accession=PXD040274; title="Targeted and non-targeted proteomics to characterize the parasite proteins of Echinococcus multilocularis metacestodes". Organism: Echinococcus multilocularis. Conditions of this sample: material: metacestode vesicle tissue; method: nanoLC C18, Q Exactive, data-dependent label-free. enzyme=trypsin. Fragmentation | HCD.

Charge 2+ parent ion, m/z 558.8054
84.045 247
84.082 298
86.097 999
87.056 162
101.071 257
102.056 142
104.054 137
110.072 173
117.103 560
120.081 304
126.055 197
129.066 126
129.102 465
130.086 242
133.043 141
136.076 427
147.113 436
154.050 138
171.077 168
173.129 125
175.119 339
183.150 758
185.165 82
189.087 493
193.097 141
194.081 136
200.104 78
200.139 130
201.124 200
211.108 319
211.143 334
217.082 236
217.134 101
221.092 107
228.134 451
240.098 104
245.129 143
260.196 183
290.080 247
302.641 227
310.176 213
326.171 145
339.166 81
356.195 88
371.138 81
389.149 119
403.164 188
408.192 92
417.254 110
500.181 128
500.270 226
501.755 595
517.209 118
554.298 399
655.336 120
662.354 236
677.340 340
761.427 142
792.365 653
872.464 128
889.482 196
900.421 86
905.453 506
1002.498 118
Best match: VQQVC[Carbamidomethyl]EILK 0.99
Modified residues: carbamidomethylation on C5
Explained intensity: 37%
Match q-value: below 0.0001
Protein match: Dyskeratosis congenita 1 dyskerin (EmuJ_000063500, A0A087VX70)
Observed mass: 1115.596 Da
Order taken from the database: V1-Q2, C5-I7
Fragment annotation: [(84.045, "immonium E-H2O"), (84.082, "immonium K-NH3"), (86.097, "immonium L/I"), (101.071, "immonium Q"), (102.056, "immonium E"), (129.102, "y1-H2O"), (130.086, "y1-NH3"), (133.043, "immonium C(cam)"), (147.113, "y1"), (200.139, "a2"), (211.108, "b2-NH3"), (228.134, "b2"), (260.196, "y2"), (339.166, "b3-NH3"), (356.195, "b3"), (371.138, "internal VC[Carbamidomethyl]E-H2O"), (389.149, "internal VC[Carbamidomethyl]E"), (403.164, "internal C[Carbamidomethyl]EI"), (500.270, "y8-H2O²⁺"), (517.209, "internal QVC[Carbamidomethyl]E"), (662.354, "y5"), (761.427, "y6"), (889.482, "y7")]